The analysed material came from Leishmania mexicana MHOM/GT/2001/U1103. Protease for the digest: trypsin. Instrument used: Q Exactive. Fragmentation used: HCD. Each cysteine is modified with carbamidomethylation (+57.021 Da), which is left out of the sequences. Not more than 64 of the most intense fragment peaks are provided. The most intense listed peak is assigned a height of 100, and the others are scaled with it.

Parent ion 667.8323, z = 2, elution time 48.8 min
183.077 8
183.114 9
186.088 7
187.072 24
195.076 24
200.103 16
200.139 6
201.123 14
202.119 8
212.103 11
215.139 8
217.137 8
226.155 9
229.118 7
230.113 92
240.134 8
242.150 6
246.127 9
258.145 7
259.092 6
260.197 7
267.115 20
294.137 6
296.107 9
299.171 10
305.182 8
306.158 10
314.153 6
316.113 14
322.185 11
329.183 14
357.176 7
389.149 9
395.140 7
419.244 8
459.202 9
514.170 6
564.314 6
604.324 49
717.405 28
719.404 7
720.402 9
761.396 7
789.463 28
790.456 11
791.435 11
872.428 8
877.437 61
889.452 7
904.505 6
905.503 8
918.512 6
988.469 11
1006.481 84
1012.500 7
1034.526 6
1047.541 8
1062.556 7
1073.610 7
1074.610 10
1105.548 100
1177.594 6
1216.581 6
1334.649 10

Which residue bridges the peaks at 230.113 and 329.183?
The residue matching the gap of 99.070 is valine (V), residue mass 99.068.

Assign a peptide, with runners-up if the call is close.
TQVECLGQLMR (99%)

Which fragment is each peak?
mz,ion
186.088,internal GQ
201.123,internal VE-CO
202.119,a2
212.103,b2-H2O
229.118,internal VE
230.113,b2
242.150,internal QL
299.171,internal LGQ
306.158,y2
329.183,b3
357.176,internal QVE
389.149,internal VEC
419.244,y3
459.202,internal CLGQ
604.324,y5
717.405,y6
877.437,y7
988.469,y8-H2O
1006.481,y8
1105.548,y9
1216.581,y10-NH3
1334.649,precursor

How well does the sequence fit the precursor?
The m/z should be 667.8314 in theory, so the error is +1.4 ppm.

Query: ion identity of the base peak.
Ion: y9. m/z: 1105.548. Corresponds to the last 9 residues (VECLGQLMR), charge 1+.

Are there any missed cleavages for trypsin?
None were missed.